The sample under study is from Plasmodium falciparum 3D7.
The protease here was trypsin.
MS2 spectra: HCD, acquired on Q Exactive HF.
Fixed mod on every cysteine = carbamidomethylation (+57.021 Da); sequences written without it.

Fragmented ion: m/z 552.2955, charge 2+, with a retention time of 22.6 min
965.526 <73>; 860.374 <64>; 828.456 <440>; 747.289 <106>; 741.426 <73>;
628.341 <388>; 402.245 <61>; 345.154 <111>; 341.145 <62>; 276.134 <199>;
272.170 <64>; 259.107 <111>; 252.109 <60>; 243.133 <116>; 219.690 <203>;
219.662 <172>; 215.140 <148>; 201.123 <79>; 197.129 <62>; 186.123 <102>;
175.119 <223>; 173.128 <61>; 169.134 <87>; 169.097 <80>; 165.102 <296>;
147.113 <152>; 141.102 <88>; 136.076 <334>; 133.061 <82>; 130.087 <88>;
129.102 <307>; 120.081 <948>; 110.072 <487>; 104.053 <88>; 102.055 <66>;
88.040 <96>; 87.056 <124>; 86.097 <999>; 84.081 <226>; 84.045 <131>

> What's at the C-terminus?
The residue is arginine (R).

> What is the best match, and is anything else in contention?
FQSLPENIR
Posterior probability: 0.99
Competing matches: n/a

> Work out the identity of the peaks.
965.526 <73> ?; 860.374 <64> ?; 828.456 <440> y7; 747.289 <106> ?; 741.426 <73> y6;
628.341 <388> y5; 402.245 <61> y3; 345.154 <111> b3-H2O; 341.145 <62> int PEN; 276.134 <199> b2;
272.170 <64> ?; 259.107 <111> b2-NH3; 252.109 <60> ?; 243.133 <116> ?; 219.690 <203> ?;
219.662 <172> ?; 215.140 <148> ?; 201.123 <79> int SL; 197.129 <62> ?; 186.123 <102> ?;
175.119 <223> y1; 173.128 <61> int SL-CO; 169.134 <87> ?; 169.097 <80> ?; 165.102 <296> ?;
147.113 <152> ?; 141.102 <88> ?; 136.076 <334> ?; 133.061 <82> ?; 130.087 <88> ?;
129.102 <307> ?; 120.081 <948> immonium F; 110.072 <487> ?; 104.053 <88> ?; 102.055 <66> immonium E;
88.040 <96> ?; 87.056 <124> immonium N; 86.097 <999> immonium L/I; 84.081 <226> ?; 84.045 <131> immonium E-H2O

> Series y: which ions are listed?
y1, y3, y5, y6 and y7.

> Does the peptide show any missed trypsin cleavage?
No.

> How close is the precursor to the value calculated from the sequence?
Error in ppm: -0.6 (calculated m/z 552.2958).